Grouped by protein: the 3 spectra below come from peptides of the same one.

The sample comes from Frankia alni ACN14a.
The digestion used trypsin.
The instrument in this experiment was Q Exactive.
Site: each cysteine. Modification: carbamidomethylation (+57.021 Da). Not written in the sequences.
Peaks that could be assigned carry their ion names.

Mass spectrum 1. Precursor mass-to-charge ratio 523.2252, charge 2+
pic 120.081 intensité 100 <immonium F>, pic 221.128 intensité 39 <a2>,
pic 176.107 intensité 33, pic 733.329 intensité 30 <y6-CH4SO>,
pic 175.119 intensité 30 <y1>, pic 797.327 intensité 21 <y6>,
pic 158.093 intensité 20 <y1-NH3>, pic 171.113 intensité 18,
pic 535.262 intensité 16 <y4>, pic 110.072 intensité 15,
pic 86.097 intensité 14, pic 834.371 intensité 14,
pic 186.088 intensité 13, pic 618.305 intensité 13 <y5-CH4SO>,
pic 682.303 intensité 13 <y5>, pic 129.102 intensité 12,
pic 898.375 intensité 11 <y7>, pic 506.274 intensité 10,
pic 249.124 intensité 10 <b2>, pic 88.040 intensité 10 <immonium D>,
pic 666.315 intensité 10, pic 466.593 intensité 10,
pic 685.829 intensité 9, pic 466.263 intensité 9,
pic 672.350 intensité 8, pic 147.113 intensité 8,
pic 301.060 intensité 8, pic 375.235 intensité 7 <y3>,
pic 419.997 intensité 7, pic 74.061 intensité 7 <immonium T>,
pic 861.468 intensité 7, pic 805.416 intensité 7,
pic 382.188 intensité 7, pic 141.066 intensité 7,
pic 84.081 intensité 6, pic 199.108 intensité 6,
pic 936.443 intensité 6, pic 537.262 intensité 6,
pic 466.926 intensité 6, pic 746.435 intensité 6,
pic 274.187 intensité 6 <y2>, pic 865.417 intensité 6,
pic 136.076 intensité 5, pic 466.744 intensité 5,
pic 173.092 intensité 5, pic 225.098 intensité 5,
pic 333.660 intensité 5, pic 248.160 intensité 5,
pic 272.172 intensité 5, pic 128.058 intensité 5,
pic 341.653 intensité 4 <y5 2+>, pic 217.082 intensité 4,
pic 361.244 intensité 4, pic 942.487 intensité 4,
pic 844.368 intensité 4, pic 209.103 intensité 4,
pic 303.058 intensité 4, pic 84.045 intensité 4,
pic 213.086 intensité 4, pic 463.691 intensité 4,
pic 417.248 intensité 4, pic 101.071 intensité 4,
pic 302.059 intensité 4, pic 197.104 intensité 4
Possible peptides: {"FTDM(+15.99)CTVR": "almost certain"}

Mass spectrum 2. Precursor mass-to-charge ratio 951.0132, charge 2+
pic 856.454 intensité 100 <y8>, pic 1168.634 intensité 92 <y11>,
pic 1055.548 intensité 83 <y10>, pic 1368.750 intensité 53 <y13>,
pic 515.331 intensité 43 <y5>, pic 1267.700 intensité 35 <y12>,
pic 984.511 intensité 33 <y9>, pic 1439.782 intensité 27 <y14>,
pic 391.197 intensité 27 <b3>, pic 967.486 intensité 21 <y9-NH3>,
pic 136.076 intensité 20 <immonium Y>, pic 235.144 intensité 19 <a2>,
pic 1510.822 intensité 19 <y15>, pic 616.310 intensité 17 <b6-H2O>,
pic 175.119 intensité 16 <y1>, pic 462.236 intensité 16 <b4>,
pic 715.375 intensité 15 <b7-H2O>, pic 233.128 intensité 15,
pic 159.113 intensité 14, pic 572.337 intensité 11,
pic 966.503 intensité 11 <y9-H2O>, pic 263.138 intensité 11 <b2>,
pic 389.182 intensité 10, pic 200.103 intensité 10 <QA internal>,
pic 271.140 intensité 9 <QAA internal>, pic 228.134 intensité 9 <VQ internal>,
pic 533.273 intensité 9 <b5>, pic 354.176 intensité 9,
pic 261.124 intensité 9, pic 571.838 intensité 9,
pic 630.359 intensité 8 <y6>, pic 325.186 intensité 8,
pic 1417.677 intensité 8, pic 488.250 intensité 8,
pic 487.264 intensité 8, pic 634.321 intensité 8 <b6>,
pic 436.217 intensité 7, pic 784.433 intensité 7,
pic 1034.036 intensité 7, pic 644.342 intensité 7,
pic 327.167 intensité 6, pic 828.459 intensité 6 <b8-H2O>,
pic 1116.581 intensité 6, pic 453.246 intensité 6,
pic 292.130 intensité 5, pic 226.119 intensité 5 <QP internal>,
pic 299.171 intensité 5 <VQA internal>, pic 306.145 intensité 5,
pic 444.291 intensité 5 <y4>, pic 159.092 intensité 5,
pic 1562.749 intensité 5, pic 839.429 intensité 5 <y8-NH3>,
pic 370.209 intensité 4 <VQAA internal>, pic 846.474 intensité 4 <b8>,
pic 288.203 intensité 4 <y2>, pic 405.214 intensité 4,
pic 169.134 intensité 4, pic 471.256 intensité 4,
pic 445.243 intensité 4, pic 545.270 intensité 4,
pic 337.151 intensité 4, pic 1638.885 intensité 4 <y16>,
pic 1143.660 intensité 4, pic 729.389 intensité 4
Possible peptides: {"YVQAATVLAQPEDAGVLR": "almost certain"}

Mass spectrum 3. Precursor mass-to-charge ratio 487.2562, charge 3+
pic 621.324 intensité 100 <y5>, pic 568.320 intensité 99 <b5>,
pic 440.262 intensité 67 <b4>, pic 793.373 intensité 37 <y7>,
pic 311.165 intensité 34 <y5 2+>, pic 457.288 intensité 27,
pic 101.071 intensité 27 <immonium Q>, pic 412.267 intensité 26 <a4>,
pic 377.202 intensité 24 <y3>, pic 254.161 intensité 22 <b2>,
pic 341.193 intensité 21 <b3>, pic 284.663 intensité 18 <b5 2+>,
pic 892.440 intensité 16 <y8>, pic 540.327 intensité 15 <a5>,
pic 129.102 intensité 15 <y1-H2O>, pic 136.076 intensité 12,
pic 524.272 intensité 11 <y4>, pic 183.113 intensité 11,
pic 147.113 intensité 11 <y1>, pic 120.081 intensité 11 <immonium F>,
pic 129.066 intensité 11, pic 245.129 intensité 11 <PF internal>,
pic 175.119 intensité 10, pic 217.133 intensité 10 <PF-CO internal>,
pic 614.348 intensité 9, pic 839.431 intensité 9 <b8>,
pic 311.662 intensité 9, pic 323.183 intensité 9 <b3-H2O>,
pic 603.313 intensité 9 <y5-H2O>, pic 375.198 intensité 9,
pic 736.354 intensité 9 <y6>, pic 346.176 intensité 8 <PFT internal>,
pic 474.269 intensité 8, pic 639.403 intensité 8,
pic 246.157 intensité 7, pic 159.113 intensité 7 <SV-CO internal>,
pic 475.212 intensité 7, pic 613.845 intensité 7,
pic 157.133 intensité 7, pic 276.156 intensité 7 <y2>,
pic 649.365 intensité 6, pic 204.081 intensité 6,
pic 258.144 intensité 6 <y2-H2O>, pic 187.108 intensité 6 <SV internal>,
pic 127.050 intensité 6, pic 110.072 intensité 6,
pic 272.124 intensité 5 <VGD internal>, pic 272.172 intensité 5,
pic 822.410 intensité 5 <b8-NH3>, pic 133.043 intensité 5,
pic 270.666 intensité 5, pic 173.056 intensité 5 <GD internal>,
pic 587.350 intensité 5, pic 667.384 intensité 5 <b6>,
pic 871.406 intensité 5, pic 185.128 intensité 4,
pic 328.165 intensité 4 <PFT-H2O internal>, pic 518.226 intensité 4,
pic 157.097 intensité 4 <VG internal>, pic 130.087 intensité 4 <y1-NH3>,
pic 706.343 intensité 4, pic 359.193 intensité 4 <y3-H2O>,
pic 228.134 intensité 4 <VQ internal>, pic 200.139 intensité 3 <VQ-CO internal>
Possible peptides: {"RPSVQVGDPFTEK": "almost certain"}

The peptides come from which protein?
Phosphoribosylformylglycinamidine synthase subunit PurL (purL, Q0RB35).

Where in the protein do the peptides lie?
RPSVQVGDPFTEK (282-294), YVQAATVLAQPEDAGVLR (485-502), FTDMCTVR (744-751).

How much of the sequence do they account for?
Coverage: 39 of 795 residues, 5%.